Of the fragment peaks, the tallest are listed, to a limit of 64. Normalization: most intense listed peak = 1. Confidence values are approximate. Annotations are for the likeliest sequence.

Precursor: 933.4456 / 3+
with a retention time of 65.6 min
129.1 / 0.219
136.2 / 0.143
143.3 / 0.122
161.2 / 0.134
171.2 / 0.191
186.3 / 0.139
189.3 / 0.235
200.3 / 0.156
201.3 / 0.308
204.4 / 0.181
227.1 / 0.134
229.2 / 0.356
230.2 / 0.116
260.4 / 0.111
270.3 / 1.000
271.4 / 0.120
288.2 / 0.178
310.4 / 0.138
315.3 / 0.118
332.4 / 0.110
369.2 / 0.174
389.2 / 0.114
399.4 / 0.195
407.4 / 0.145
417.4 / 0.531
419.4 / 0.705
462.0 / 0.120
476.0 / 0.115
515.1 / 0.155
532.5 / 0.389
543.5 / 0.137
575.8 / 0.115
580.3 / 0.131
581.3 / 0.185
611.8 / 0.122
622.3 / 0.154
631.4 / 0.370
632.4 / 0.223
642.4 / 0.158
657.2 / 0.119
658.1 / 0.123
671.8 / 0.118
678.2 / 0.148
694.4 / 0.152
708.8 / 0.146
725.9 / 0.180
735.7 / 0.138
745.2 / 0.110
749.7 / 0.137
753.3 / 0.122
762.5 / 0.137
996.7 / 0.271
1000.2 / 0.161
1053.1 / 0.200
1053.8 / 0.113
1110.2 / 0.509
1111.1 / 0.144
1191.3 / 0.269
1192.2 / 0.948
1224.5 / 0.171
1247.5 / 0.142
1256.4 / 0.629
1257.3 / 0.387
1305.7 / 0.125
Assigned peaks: {"imm(Y)": 136.2, "a2": 161.2, "b2-H2O": 171.2, "y2-H2O": 186.3, "b2": 189.3, "y2": 204.4, "a3": 260.4, "b3-H2O": 270.3, "b3": 288.2, "y3-NH3": 315.3, "y3": 332.4, "b4-H2O": 399.4, "b4": 417.4, "y4": 419.4, "y5": 532.5, "b5": 580.3, "y12^2": 611.8, "y6": 631.4, "b6": 694.4, "y21^2": 1191.3}
Assignment: STVEYNIFEGM[Oxidation]EC[Carbamidomethyl]HGSPLVVISQGK selected as M+1 [30%]

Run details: Species listed for the study: Homo sapiens and Mus musculus. Conditions of this sample: genotype: Abca4-/-Rdh8-/- double knockout; material: retina. The proteins underwent trypsin digestion. Acquisition: HCD on Orbitrap Fusion Lumos. Fragments were measured at unit resolution, so match them within 0.5 m/z.